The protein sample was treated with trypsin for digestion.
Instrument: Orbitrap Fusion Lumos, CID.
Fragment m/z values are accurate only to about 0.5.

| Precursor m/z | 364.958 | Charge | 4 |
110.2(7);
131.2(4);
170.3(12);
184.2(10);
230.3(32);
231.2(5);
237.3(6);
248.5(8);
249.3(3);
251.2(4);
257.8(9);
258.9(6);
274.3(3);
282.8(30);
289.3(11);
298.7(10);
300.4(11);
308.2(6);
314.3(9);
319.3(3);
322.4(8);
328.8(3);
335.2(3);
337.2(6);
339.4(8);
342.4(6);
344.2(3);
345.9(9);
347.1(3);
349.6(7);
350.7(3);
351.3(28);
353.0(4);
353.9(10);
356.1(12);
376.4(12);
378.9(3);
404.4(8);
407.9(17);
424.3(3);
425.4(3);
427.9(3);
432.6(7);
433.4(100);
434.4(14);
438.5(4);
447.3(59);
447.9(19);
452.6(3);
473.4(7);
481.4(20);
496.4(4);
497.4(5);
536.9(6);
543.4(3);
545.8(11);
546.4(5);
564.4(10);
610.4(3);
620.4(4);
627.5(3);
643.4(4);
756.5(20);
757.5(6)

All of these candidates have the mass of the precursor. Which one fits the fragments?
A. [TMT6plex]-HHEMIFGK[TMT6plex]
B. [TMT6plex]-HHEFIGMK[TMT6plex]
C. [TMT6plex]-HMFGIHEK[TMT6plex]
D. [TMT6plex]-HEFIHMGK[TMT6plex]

Option D: [TMT6plex]-HEFIHMGK[TMT6plex]. Count the b and y ions that match: 6 for A, 8 for B, 6 for C and 18 for D.

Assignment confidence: 0.99
Fragment assignments: y2 at 433.4, b5²⁺ at 447.3, y3²⁺ at 282.8, y4²⁺ at 351.3, b4 at 756.5, y6²⁺ at 481.4, y5²⁺ at 407.9, y2 iso1 at 434.4, y1 at 376.4, y7²⁺ at 545.8, b5³⁺ at 298.7, b1²⁺ at 184.2, y3 at 564.4, a1 at 339.4, imm H at 110.2, b4 iso1 at 757.5, b3 at 643.4, b2 at 496.4, b4²⁺ at 378.9